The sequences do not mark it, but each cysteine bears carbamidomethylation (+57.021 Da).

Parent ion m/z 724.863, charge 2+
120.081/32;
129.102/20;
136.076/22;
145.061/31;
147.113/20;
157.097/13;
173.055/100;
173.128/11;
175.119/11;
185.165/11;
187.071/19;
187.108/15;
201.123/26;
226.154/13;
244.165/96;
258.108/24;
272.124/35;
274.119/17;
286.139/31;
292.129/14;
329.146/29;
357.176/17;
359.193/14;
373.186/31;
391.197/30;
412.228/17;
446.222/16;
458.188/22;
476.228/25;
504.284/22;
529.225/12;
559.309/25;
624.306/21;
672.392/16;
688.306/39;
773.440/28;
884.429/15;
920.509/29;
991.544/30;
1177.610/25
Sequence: (carb)-EVGEAFTILSDPK - near certain
Mods: carbamylation on the N-terminus; Calculated mass: 1447.7195 Da; Share of listed intensity explained: 72%; Cleavages seen: 12 of 12; Protein: DnaJ homolog subfamily C member 7 (DNAJC7, Q99615); Protein positions: 430-442; Taxon: Homo sapiens; Observed mass: 1447.711 Da; Stretches of unproven order: none
Annotation:
  120.081 immonium F
  129.102 y1-H2O
  145.061 a1
  147.113 y1
  157.097 int(VG)
  173.055 b1
  173.128 int(LS-CO)
  187.071 int(GE)
  201.123 int(LS)
  226.154 y2-H2O
  244.165 y2
  258.108 int(GEA)
  272.124 b2
  286.139 int(VGE)
  329.146 b3
  357.176 int(VGEA)
  359.193 y3
  446.222 y4
  458.188 b4
  529.225 b5
  559.309 y5
  672.392 y6
  773.440 y7
  920.509 y8
  991.544 y9
  1177.610 y11

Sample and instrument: The material is from Homo sapiens. Experimental condition: run type: fraction series; strain: HEK293; material: cells; dose: 250 µg peptide; fraction: 01. Proteins were digested with trypsin. Dissociation method: HCD.